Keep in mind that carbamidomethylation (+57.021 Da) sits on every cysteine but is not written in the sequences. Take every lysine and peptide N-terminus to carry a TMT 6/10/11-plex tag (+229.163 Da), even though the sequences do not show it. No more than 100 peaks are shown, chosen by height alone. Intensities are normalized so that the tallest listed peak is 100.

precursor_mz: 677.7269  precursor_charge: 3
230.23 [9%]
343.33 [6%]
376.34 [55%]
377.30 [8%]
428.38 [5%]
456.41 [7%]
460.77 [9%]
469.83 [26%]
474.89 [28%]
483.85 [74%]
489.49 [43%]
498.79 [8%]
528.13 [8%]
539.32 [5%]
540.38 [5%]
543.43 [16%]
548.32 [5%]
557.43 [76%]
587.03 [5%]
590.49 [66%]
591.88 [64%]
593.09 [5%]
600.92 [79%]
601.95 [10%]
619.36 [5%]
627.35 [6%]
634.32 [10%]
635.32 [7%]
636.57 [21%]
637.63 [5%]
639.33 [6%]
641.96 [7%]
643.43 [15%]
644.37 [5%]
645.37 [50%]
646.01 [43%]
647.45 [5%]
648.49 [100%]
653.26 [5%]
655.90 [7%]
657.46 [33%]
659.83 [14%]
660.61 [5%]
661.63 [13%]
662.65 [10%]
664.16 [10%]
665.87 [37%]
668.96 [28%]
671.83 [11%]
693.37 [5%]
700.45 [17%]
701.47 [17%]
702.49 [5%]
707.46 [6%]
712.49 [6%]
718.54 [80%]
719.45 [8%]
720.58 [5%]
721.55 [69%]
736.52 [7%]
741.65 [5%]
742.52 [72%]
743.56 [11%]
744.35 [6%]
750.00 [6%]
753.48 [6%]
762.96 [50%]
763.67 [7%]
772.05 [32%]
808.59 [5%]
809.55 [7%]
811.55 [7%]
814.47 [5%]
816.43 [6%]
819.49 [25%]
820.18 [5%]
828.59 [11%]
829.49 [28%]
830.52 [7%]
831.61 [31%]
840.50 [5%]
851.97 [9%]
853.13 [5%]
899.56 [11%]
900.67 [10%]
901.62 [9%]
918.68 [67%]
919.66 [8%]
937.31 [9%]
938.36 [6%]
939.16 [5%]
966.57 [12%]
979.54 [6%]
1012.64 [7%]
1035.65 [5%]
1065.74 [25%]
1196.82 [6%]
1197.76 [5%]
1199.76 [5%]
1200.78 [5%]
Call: VVAQDSHFSIQTIK (99%)
Chemical formula: C86[13C]8H153N21[15N]2O26 | Theoretical neutral mass: 2030.1566 Da | Share of listed intensity explained: 69% | Bonds covered: 11 of 13 | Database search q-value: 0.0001 | Taxon: Homo sapiens | Precursor neutral mass: 2030.159 Da
Matched peaks:
mz,ion
376.34,y(1)
377.30,y(1) isotope
428.38,b(2)
474.89,b(7)-H2O++
483.85,b(7)++
489.49,y(2)
557.43,b(8)++
590.49,y(3)
591.88,b(9)-H2O++
600.92,b(9)++
636.57,y(9)-H2O++
645.37,y(9)++
648.49,b(10)-H2O++
657.46,b(10)++
671.83,p-H2O+++
700.45,y(4)-H2O
718.54,y(4)
719.45,y(4) isotope
721.55,b(11)++
742.52,b(5)
743.56,b(5) isotope
762.96,b(12)-H2O++
772.05,b(12)++
811.55,b(6)-H2O
819.49,b(13)-H2O++
828.59,b(13)++
829.49,b(6)
830.52,b(6) isotope
831.61,y(5)
851.97,y(13)++
918.68,y(6)
919.66,y(6) isotope
966.57,b(7)
1065.74,y(7)
1200.78,b(9)

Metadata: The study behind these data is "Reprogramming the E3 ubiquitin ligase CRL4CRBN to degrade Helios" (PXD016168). The sample material stems from Homo sapiens. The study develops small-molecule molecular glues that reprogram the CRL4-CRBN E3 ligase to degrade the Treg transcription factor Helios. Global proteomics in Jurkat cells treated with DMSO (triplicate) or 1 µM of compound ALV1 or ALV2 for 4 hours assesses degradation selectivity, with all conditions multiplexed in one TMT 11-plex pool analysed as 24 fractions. Experimental condition: run type: fraction series; strain: Jurkat; material: cells; health: T-cell acute lymphoblastic leukemia cell line; time: 4 hours; tmt channels: vehicle (DMSO) x3, ALV1 1 µM, ALV2 1 µM; fraction: 14. Digestion was done with trypsin. Mass spectrometer Orbitrap Fusion Lumos, fragmentation CID. Fragment masses are of low resolution, good to about 0.5 m/z.